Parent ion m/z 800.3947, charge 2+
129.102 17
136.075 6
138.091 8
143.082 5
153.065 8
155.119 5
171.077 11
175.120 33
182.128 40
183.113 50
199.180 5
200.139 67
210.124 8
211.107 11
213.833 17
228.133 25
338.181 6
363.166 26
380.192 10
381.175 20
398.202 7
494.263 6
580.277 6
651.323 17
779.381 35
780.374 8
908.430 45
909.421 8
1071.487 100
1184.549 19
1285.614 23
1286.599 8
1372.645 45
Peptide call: QVSTIYEQANQYR (99%)
Modifications: none; Calculated monoisotopic mass: 1598.7689 Da; Intensity explained: 64%; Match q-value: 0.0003
Marked peaks: 1071.49 = y8; 200.14 = a2; 1372.65 = y11; 908.43 = y7; 779.38 = y6; 175.12 = y1; 228.13 = b2; 1285.61 = y10; 1184.55 = y9; 651.32 = y5; 211.11 = b2-NH3; 210.12 = b2-H2O; 398.20 = b4-H2O; 136.08 = Imm-Y; 580.28 = y4; 338.18 = y2

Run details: The sample material stems from Hyphomicrobium sp. MC8b. Enzymatic digestion was performed using trypsin. Run on Q Exactive HF.